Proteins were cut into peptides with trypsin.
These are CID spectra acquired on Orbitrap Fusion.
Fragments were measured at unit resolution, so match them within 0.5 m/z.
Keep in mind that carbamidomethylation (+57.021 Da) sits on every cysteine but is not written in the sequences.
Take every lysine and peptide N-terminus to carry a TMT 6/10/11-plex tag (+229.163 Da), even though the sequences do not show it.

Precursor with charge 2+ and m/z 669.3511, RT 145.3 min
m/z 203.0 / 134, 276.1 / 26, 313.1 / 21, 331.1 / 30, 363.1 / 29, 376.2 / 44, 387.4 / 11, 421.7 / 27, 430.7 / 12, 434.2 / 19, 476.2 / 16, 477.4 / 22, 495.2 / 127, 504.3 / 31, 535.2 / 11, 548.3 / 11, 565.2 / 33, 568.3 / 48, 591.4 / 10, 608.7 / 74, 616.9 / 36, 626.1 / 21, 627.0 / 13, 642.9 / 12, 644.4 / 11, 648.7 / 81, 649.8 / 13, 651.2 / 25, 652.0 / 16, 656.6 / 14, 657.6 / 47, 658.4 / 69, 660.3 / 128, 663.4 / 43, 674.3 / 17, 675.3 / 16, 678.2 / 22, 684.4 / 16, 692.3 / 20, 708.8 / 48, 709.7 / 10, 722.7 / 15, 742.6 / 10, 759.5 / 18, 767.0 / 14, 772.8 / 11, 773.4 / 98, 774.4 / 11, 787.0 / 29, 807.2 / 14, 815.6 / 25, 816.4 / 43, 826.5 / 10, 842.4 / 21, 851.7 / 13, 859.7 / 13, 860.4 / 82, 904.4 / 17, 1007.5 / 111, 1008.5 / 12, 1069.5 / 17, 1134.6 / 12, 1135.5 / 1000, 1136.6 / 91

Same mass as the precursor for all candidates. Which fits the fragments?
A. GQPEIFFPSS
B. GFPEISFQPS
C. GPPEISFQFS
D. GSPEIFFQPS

The answer is GFPEISFQPS, option B. b and y ion matches: 1 for A, 12 for B, 0 for C and 5 for D.

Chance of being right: 99%
Assigned peaks: 203.0 -> y2, 313.1 -> y3-H2O, 331.1 -> y3, 565.2 -> y5, 678.2 -> y6, 773.4 -> b5, 774.4 -> b5 13C, 842.4 -> b6-H2O, 860.4 -> b6, 1007.5 -> b7, 1008.5 -> b7 13C, 1135.5 -> b8, 1136.6 -> b8 13C